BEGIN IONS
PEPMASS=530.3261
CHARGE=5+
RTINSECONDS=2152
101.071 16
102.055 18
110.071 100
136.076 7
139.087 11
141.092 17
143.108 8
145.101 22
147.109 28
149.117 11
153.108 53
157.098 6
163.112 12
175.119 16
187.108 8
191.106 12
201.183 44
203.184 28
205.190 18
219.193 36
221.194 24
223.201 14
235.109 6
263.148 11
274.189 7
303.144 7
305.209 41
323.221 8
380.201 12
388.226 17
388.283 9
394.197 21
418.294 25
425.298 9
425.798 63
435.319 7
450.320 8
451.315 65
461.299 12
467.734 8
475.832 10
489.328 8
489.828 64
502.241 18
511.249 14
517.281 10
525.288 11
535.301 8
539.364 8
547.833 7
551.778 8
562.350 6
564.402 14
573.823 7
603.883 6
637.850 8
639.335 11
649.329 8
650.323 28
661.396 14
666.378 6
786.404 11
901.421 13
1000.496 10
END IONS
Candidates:
1. (itraq8)-LK(itraq8)QVEDEK(itraq8)NSLK(itraq8): 99%
Theoretical neutral mass: 2646.5991 Da; Mass error: -1.9 ppm; Explained intensity: 30%; Cleavages seen: 8 of 11; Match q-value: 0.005; Measured neutral mass: 2646.594 Da; Order taken from the database: E7-S10
Interpreted peaks:
  101.071 Q immonium
  102.055 E immonium
  274.189 y2-NH3++
  305.209 intact tag
  418.294 b1
  425.798 b2++
  451.315 y1
  489.828 b3++
  539.364 b4++
  564.402 y2
  603.883 b5++
  661.396 b6++
Another precursor seems to contribute: (itraq8)-TEDHFSVVDFNHNVR (4+, m/z 530.77): y1 175.119, y3 388.226, y4 525.288, b2 535.301, b3 650.323, y7 901.421

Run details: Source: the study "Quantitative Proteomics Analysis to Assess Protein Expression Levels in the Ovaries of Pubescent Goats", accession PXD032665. Species: Capra hircus. Sample conditions: strain: Anhui white goat; material: ovary; itraq mix: prepubertal and pubertal ovaries. enzyme=trypsin. Instrument used: Q Exactive HF.